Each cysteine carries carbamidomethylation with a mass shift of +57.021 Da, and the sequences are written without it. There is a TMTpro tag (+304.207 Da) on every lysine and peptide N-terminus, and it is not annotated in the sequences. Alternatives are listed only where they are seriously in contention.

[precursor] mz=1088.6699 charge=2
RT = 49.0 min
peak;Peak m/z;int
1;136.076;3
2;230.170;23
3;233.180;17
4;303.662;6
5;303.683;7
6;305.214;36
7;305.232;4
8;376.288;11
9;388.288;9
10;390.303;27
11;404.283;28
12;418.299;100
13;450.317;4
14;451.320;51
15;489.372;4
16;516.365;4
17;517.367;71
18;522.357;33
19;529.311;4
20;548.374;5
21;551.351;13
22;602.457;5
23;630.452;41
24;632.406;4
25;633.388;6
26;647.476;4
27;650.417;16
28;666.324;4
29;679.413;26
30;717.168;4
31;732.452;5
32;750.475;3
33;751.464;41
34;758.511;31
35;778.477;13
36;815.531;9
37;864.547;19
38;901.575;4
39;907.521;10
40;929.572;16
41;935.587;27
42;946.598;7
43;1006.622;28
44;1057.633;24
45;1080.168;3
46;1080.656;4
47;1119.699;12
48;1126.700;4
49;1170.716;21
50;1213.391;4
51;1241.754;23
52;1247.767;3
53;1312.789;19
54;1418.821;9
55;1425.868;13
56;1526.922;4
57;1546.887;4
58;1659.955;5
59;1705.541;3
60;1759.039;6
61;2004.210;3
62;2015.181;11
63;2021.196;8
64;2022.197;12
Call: IVLQGNQLAALTQAK, high, 99%
Mods: only the fixed ones; Matched intensity: 74%; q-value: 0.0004; From protein: Chromodomain-helicase-DNA-binding protein 8 (CHD8, Q9HCK8); Position in protein: 314-328; Neutral mass: 2175.325 Da; Order not shown by the fragments: none
Fragment annotation: 451.320 y1, 522.357 y2, 650.417 y3, 751.464 y4, 864.547 y5, 935.587 y6, 1006.622 y7, 1119.699 y8, 1247.767 y9, 1418.821 y11, 1546.887 y12, 1759.039 y14, 418.299 b1, 517.367 b2, 630.452 b3, 758.511 b4, 815.531 b5, 929.572 b6, 1057.633 b7, 1170.716 b8, 1241.754 b9, 1312.789 b10, 1425.868 b11, 1526.922 b12, 632.406 y3-H2O, 633.388 y3-NH3, 551.351 y8-H2O^2, 390.303 a1, 489.372 a2, 602.457 a3, 901.575 a6, 305.214 intact tag

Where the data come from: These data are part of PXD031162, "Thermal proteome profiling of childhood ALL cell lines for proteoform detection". The analysed material came from Homo sapiens. Sample details: material: cells; health: childhood B cell precursor acute lymphoblastic leukemia; extract: soluble protein after heat treatment; fraction: 56. Enzyme used for proteolysis: trypsin. Fragmentation by HCD; spectra measured on Q Exactive HF.